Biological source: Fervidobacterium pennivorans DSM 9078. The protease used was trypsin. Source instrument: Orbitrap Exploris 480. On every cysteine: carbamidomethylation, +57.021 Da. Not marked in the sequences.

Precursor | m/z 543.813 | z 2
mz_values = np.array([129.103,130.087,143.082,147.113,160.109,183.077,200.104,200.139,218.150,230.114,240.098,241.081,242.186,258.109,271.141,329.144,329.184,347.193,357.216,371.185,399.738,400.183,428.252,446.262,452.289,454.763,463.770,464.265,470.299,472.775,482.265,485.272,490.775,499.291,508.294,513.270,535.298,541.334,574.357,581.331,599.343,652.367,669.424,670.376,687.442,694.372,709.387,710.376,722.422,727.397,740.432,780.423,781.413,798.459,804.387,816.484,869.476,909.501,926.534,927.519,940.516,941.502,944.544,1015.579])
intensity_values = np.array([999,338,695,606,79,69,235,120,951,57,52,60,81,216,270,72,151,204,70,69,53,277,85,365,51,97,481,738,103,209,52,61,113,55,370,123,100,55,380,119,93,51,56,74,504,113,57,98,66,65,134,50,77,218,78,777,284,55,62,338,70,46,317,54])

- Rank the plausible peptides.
  AAQELKVEAK (confidence 99%)

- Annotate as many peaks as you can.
  129.103 y1-H2O+, 218.150 y2+, 816.484 y7+, 464.265 y8-NH3++, 143.082 b2+, 147.113 y1+, 687.442 y6+, 463.770 y8-H2O++, 574.357 y5+, 508.294 y9++, 446.262 y4+, 927.519 y8-NH3+, 130.087 y1-NH3+, 944.544 y8+, 869.476 b8+, 400.183 b4+, 271.141 b3+, 200.104 int(AQ), 258.109 int(QE), 472.775 y8++, 347.193 y3+, 329.184 y3-H2O+, 740.432 b7+, 513.270 b5+, 200.139 y2-H2O+, 470.299 int(ELKV), 535.298 prec-NH3++, 428.252 y4-H2O+, 242.186 int(LK), 329.144 int(AQE), 940.516 b9+, 357.216 int(KVE), 722.422 b7-H2O+, 926.534 y8-H2O+, 485.272 a5+, 230.114 int(QE-CO), 499.291 y9-H2O++, 1015.579 y9+, 399.738 y7-H2O++, 240.098 int(QE-H2O)

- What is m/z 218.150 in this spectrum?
  m/z 218.150 is y2+: the last 2 residues (AK), charge 1+.